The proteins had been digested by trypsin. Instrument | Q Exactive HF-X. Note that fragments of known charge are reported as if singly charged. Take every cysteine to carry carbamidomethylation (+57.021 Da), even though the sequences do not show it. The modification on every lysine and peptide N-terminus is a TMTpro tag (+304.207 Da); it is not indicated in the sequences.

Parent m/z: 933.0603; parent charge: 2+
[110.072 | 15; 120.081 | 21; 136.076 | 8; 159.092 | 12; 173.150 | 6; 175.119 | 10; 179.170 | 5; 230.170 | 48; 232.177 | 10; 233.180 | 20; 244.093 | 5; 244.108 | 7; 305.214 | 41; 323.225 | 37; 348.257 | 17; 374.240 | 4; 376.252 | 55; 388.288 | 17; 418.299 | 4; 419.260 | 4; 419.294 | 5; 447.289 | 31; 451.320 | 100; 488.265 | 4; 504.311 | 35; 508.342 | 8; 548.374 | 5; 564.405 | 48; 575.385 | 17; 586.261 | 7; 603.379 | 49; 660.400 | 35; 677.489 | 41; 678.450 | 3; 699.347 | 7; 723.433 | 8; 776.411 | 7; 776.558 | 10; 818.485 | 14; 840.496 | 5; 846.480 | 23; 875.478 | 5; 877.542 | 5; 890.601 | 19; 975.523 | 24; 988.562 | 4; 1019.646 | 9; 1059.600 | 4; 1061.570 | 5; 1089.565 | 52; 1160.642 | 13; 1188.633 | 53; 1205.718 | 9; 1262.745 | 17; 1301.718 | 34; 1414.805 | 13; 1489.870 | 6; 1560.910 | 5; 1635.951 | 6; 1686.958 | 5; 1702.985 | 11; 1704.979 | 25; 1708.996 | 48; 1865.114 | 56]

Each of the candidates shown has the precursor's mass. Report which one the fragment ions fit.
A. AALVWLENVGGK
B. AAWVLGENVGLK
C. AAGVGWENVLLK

Option: C; peptide: AAGVGWENVLLK.

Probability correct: 0.99
Labelled peaks:
- W immonium, 159.092
- int(EN), 244.093
- int(GW), 244.108
- cleaved tag, 305.214
- a1, 348.257
- b1, 376.252
- a2, 419.294
- b2, 447.289
- y1, 451.320
- b3, 504.311
- y2, 564.405
- a4, 575.385
- b4, 603.379
- b5, 660.400
- y3, 677.489
- y4, 776.558
- a6, 818.485
- b6, 846.480
- y5, 890.601
- b7, 975.523
- y6, 1019.646
- a8, 1061.570
- b8, 1089.565
- a9, 1160.642
- b9, 1188.633
- y7, 1205.718
- y8, 1262.745
- b10, 1301.718
- b11, 1414.805
- y11, 1489.870
- parent, 1865.114